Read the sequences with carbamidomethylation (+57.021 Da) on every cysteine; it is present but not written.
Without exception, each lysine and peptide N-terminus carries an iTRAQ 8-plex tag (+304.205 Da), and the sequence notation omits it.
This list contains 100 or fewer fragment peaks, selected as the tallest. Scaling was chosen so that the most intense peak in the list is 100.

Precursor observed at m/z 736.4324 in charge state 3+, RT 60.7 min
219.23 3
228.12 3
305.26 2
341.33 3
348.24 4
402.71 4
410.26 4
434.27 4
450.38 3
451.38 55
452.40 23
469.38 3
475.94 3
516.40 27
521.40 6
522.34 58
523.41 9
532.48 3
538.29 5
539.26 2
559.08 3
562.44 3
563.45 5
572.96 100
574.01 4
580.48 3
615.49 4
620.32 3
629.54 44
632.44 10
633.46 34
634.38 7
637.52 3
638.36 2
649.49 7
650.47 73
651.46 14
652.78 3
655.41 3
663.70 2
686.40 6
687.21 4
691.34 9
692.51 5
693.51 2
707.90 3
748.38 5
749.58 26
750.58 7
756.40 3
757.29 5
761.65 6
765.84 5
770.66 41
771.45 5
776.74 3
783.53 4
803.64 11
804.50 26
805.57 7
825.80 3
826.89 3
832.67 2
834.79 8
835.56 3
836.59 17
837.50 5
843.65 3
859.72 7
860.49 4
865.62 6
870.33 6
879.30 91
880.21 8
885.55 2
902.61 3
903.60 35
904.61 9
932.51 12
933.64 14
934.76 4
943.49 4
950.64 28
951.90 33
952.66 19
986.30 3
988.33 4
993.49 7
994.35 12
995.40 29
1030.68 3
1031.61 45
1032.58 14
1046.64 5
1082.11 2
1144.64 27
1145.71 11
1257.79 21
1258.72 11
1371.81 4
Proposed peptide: EEQIVQLLNSVQAK, probability 99%
Modified residues: only the fixed ones | Share of listed intensity explained: 75% | Bonds covered: 13 of 13 | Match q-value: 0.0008 | Protein: ATP-dependent DNA/RNA helicase DHX36 (Dhx36, D4A2Z8) | Protein positions: 84-97 | Measured neutral mass: 2206.275 Da
Matched peaks:
b1	434.27
y1	451.38
y1 isotope	452.40
b6(2+)	516.40
y2	522.34
y2 isotope	523.41
y7(2+)	532.48
b2	563.45
b7(2+)	572.96
b8(2+)	629.54
y3-H2O	632.44
y3-NH3	633.46
y3-NH3 isotope	634.38
y3	650.47
y3 isotope	651.46
b3	691.34
b3 isotope	692.51
y4	749.58
y4 isotope	750.58
b11-H2O(2+)	770.66
b4	804.50
b4 isotope	805.57
y5	836.59
y5 isotope	837.50
b13(2+)	879.30
b5-H2O	885.55
b5	903.60
b5 isotope	904.61
y6-H2O	932.51
y6-NH3	933.64
y6-NH3 isotope	934.76
y6	950.64
b6	1031.61
b6 isotope	1032.58
b7	1144.64
b7 isotope	1145.71
b8	1257.79
b8 isotope	1258.72
b9	1371.81

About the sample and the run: Biological source: Rattus rattus. Recorded for this sample: material: INS-1E insulinoma cells; strain: INS-1E. The enzyme used for digestion was trypsin. Peptides were fragmented with CID and the spectra were recorded on LTQ Orbitrap Velos. Fragment m/z values are accurate only to about 0.5.